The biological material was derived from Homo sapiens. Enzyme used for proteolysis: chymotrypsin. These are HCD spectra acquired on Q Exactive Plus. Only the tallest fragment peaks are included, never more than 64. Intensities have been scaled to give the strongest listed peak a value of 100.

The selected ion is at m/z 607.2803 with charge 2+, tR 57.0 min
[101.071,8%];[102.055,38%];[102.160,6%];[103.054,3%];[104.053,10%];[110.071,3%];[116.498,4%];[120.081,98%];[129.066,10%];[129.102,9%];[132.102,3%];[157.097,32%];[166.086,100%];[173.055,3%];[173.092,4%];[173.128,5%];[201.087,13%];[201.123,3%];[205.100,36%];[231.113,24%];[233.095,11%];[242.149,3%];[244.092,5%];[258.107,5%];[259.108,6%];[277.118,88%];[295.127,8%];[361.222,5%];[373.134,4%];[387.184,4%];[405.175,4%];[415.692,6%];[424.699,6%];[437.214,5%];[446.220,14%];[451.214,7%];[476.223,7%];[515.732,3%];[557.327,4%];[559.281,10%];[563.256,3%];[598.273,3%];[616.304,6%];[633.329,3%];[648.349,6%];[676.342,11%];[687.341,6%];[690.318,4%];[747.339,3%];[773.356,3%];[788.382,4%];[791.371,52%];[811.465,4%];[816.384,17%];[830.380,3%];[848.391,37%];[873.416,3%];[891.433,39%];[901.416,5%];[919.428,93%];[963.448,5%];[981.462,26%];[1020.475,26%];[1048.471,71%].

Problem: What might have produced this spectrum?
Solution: TMSRSLDGAEF
Match confidence: very high, 99%
Could also be: none close

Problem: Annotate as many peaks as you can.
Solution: 166.09 = y1 | 120.08 = F immonium | 919.43 = b9 | 277.12 = y2-H2O | 1048.47 = b10 | 791.37 = b7 | 891.43 = a9 | 102.06 = E immonium | 848.39 = b8 | 205.10 = a2 | 981.46 = y9 | 1020.48 = a10 | 201.09 = internal AE | 233.10 = b2 | 676.34 = b6 | 104.05 = M immonium | 129.07 = internal GA | 101.07 = internal GA-CO | 295.13 = y2 | 451.21 = b9-H2O 2+ | 476.22 = b4 | 648.35 = a6 | 415.69 = b8-H2O 2+ | 424.70 = b8 2+ | 244.09 = internal DGA | 173.13 = internal SL-CO | 258.11 = internal GAE | 901.42 = b9-H2O | 963.45 = y9-H2O | 373.13 = internal DGAE | 173.09 = internal AE-CO | 405.18 = y4-H2O | 387.18 = b7-H2O 2+ | 563.26 = b5 | 773.36 = b7-H2O | 515.73 = b10-H2O 2+ | 173.06 = internal DG | 830.38 = b8-H2O | 201.12 = internal SL | 598.27 = parent-H2O 2+

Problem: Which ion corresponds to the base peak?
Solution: The peak at m/z 166.086 is the ion y1, which here means the last residue (F), charge 1+.

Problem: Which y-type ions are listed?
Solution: y1, y2 and y9.

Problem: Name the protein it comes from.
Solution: Band 4.1-like protein 1 (EPB41L1, Q9H4G0), residues 426 to 436.

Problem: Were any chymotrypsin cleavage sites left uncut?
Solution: Yes: after L6 (1 in all).